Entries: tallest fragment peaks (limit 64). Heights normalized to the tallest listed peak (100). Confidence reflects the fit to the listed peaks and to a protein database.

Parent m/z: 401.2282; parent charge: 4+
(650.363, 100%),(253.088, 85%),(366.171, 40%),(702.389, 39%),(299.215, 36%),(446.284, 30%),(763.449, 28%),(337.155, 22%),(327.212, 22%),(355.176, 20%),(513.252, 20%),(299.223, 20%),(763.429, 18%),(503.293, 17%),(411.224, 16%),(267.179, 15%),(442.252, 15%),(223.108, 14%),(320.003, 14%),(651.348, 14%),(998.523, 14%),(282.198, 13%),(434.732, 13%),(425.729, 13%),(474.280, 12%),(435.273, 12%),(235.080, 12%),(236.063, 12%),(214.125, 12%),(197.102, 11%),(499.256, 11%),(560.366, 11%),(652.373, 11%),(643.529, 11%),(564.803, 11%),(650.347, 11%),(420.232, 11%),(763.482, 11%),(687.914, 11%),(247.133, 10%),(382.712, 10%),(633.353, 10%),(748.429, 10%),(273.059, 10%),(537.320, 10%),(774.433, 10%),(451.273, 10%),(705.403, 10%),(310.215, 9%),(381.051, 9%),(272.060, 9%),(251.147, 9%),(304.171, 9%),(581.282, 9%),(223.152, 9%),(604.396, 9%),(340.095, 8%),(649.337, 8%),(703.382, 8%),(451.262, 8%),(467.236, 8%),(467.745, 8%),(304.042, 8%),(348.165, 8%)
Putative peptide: GRIFLDHIGGTRLF (prob. 90%)
Modifications: none
Molecular formula: C74H116N22O18
Theoretical neutral mass: 1600.8838 Da
Explained intensity: 34%
Backbone bonds with an ion: 6 of 13
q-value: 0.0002
Protein: Protein yippee-like 5 (Ypel5, P62700)
Residues: 2-15
Protein's organism: Mus musculus
Assignments: 197.102 b2-17, 299.215 a3, 327.212 b3, 411.224 b7-18^2, 420.232 b7^2, 435.273 y3, 446.284 a4, 474.280 b4, 499.256 y9-18^2, 564.803 y10^2, 650.363 y6, 702.389 b6, 763.449 y7, 998.523 y9-17

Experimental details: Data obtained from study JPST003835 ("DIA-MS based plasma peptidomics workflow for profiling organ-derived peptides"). The sample under study is from Mus musculus. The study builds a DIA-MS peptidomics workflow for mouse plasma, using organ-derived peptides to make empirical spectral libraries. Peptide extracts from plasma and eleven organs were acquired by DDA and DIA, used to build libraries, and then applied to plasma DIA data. Recorded for this sample: material: cerebellum; extract: endogenous peptide extract. Sample preparation did not include digestion with a protease. What were the spectra measured on? timsTOF HT.